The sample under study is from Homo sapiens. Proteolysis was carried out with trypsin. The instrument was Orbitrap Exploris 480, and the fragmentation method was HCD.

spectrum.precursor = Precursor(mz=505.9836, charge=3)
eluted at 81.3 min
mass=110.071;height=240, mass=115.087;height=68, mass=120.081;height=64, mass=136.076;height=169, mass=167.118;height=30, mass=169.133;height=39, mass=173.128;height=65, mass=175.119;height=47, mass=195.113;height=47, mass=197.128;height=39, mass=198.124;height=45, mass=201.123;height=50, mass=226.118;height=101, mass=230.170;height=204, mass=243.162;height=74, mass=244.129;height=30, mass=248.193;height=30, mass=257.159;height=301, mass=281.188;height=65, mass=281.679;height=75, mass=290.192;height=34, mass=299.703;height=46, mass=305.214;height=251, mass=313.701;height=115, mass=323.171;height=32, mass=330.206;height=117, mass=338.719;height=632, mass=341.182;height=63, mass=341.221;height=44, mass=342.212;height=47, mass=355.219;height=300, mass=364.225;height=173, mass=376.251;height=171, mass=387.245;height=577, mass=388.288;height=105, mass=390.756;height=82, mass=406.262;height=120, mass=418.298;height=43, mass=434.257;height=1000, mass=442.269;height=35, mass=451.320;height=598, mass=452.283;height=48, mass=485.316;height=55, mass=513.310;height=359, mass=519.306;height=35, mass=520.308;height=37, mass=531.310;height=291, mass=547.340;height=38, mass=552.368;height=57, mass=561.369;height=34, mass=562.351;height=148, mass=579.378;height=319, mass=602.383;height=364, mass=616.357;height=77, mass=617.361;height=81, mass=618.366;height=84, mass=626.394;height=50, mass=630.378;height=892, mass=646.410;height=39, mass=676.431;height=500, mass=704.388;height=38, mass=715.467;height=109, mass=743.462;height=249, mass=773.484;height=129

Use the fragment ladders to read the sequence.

Neutral mass 1514.929 Da (precursor m/z 505.9836, 3+).

y series, reading in from the C-terminus, initial value water plus a proton (19.018):
y1 451.320: +432.302 = K(+304.21)
y2 579.378: +128.058 = Q
y3 676.431: +97.053 = P
y4 773.484: +97.053 = P
The last y ion falls 742.45 short of MH+, which corresponds to residues not identified by this step

The b series is read from the N-terminus and starts from a proton (1.007):
b1 434.257: +433.250 = E with the terminal +304.21
b2 531.310: +97.053 = P
b3 630.378: +99.068 = V
b4 743.462: +113.084 = L/I

Match = [+304.2071]-EPVLPPQK[+304.2071], mass (calc.) = 1514.932 Da. The steps do not tell L from I, so the letters chosen there are not shown by the ladders.

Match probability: 99%
Fragment annotation: internal PP-CO 167.118, internal PV-CO 169.133, internal PP 195.113, internal PV 197.128, internal PQ-CO 198.124, internal PQ 226.118, y2-NH3++ 281.679, y2++ 290.192, cleaved tag 305.214, internal PPQ 323.171, y3-NH3++ 330.206, y3++ 338.719, y4++ 387.245, a1+ 406.262, b1+ 434.257, y1+ 451.320, b2+ 531.310, y2-H2O+ 561.369, y2-NH3+ 562.351, y2+ 579.378, a3+ 602.383, b3+ 630.378, y3+ 676.431, a4+ 715.467, b4+ 743.462, y4+ 773.484